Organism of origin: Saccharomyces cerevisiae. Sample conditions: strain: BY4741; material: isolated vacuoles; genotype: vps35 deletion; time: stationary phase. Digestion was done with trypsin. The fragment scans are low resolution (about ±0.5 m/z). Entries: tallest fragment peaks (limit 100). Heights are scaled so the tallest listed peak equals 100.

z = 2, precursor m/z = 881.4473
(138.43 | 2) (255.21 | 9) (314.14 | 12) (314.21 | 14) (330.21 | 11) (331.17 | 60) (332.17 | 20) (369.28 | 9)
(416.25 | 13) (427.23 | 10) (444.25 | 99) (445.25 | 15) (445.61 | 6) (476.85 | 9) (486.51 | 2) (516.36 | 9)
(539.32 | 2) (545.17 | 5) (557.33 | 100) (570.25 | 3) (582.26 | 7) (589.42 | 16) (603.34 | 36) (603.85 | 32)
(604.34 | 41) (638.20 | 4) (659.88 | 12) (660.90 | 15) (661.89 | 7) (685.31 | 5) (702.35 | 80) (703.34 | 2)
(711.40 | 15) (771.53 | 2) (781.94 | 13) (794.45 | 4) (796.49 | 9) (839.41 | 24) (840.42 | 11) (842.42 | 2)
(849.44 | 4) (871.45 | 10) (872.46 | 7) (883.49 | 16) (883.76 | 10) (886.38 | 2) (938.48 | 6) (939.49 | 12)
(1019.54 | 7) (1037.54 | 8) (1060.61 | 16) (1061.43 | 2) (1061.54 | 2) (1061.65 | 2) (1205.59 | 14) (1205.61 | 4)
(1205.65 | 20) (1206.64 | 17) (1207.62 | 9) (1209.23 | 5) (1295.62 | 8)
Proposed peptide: NSEIIPAVVHPDSNNR
Probability correct: 99%
Other contenders: none
Modifications: none
Molecular formula: C74H120N24O26
Theoretical neutral mass: 1760.8806 Da
Precursor mass error: -0.3 ppm
Explained intensity: 62%
Bond coverage: 8 of 15
From protein: Vacuolar cation-transporting ATPase YPK9 (YPK9, Q12697)
Protein's organism: Saccharomyces cerevisiae
Peptide ends: one end was not made by the enzyme
Residues whose order the peaks leave open: N1-E3, P6-A7, P11-N15
Marked peaks:
702.35	y6
839.41	y7
938.48	y8
1037.54	y9
1205.65	y11
603.34	y11²⁺
659.88	y12²⁺
331.17	b3
444.25	b4
557.33	b5
1060.61	b10
794.45	b15²⁺
685.31	y6-NH3
1019.54	y9-H2O
314.21	b3-NH3
427.23	b4-NH3
539.32	b5-H2O
416.25	a4
796.49	a8
445.25	b4 13C
703.34	y6 13C
840.42	y7 13C
1061.43	b10 13C
1206.64	y11 13C